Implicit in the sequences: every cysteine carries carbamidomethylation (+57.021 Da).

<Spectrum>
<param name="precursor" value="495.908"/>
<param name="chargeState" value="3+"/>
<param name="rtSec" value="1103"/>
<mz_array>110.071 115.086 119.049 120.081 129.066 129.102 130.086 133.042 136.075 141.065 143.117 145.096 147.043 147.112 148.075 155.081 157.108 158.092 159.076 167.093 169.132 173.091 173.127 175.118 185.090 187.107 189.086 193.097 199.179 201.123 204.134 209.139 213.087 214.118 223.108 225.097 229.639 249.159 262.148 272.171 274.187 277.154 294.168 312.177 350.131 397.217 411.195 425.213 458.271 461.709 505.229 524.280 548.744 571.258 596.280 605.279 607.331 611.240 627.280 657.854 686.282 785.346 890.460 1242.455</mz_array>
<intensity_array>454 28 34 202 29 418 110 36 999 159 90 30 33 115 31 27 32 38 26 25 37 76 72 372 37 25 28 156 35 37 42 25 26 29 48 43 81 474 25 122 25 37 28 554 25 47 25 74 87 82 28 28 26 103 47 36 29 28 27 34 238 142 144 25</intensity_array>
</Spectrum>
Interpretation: YILSSHVDGSDHR, 0.99
Bond coverage: 9 of 12
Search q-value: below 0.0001
Species: Phaeodactylum tricornutum
Measured neutral mass: 1484.702 Da
Residues the ladder does not order: Y1-I2, G9-D11
Peak labels: y1 175.118, y2 312.177, y5 571.258, y6 686.282, y7 785.346, y8++ 461.709, y9++ 505.229, y10++ 548.744, y11++ 605.279, b2 277.154, y1-H2O 157.108, y1-NH3 158.092, y2-H2O 294.168, y11-H2O++ 596.280, a2 249.159, int. LS-CO 173.127, int. LS 201.123, int. SH 225.097, int. SSHV 411.195, int. LSSH 425.213, immonium H 110.071, immonium Y 136.075

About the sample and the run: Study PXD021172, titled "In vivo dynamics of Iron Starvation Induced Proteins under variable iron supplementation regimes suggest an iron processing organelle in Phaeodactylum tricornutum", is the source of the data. Species: Phaeodactylum tricornutum. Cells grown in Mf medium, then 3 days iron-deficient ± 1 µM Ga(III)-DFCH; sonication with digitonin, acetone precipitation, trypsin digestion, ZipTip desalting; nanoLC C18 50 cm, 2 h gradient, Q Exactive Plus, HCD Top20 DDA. Proteins were cut into peptides with trypsin. Source instrument: Q Exactive Plus.